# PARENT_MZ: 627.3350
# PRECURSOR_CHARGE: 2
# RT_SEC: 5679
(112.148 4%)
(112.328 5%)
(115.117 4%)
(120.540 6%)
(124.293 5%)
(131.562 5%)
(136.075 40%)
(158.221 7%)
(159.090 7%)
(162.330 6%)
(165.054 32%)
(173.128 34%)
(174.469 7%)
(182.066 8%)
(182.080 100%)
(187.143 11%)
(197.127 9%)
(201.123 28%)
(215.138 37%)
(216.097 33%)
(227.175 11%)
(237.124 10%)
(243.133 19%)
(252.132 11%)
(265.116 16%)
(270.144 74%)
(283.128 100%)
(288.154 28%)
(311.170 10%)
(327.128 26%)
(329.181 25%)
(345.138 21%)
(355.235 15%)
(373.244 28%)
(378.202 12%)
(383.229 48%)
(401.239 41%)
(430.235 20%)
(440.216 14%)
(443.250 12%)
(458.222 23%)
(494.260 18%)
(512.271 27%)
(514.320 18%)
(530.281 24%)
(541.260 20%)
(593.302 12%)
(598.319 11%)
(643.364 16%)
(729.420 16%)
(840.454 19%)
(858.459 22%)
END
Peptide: ISSIIESQLTY [99%]
Formula: C56H92N12O20
Monoisotopic mass: 1252.6551 Da
Error: +0.3 ppm
Share of listed intensity explained: 73%
Backbone bonds with an ion: 8 of 10
Neutral mass: 1252.655 Da
Stretches of unproven order: I1-S2, S7-Q8
Peak annotations: 182.080 [y1]; 283.128 [y2]; 270.144 [b3-18]; 383.229 [b4-18]; 401.239 [b4]; 136.075 [immonium Y]; 215.138 [internal-LT]; 173.128 [a2]; 216.097 [internal-SQ]; 373.244 [a4]; 201.123 [b2]; 288.154 [b3]; 327.128 [internal-ESQ-18]; 329.181 [internal-SQL]; 458.222 [internal-IESQ]; 858.459 [b8]; 345.138 [internal-ESQ]; 243.133 [internal-IE]; 514.320 [b5]; 643.364 [b6]; 265.116 [y2-18]; 443.250 [internal-SIIE]; 378.202 [y3-18]; 227.175 [internal-II]; 187.143 [internal-LT-28]; 311.170 [internal-SQL-18]; 197.127 [internal-LT-18]

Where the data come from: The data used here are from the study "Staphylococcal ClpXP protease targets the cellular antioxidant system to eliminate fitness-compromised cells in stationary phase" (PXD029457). Material from Staphylococcus aureus was analysed. Digestion protease: trypsin. MS used: Orbitrap Fusion Lumos.